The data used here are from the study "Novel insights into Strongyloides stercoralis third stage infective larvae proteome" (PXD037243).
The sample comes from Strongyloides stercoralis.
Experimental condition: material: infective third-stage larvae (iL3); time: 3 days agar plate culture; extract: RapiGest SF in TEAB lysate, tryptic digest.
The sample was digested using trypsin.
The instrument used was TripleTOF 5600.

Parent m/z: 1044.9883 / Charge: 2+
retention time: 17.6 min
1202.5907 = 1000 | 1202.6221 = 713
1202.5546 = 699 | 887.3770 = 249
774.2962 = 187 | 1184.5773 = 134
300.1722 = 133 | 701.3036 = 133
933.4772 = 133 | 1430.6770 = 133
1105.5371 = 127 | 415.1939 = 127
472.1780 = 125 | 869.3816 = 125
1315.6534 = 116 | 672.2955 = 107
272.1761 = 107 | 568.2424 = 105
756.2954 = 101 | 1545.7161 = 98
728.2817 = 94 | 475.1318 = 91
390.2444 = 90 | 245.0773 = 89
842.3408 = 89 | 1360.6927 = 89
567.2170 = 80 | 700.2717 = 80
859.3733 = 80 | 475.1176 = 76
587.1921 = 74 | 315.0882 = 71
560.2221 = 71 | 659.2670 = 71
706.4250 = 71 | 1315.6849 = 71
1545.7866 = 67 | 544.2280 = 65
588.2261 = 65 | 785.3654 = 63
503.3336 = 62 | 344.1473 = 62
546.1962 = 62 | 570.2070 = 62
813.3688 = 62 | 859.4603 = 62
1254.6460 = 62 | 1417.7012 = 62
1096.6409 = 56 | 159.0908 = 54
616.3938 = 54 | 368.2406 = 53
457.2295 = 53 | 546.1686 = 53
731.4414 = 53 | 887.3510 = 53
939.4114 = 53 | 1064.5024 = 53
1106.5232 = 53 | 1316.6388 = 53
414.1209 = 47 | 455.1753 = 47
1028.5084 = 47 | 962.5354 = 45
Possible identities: {"LWDEDDLPGDSDDLLGSVK": "almost certain"}
PTMs: none; Molecular formula: C90H137N21O36; Monoisotopic mass: 2087.9535 Da; Precursor error: +4.1 ppm; Measured neutral mass: 2087.962 Da; Order taken from the database: L1-W2, G9-D10, S11-D12, L14-K19
Ions assigned:
616.3938 → y6
731.4414 → y7
933.4772 → y9
1105.5371 → y11
1202.5907 → y12
1315.6849 → y13
1430.6770 → y14
1545.7161 → y15
300.1722 → b2
415.1939 → b3
659.2670 → b5
774.2962 → b6
887.3770 → b7
1184.5773 → y12-H2O
756.2954 → b6-H2O
869.3816 → b7-H2O
272.1761 → a2
344.1473 → internal-DDL
457.2295 → internal-DDLL
475.1318 → internal-DEDD
587.1921 → internal-PGDSDD
159.0908 → immonium W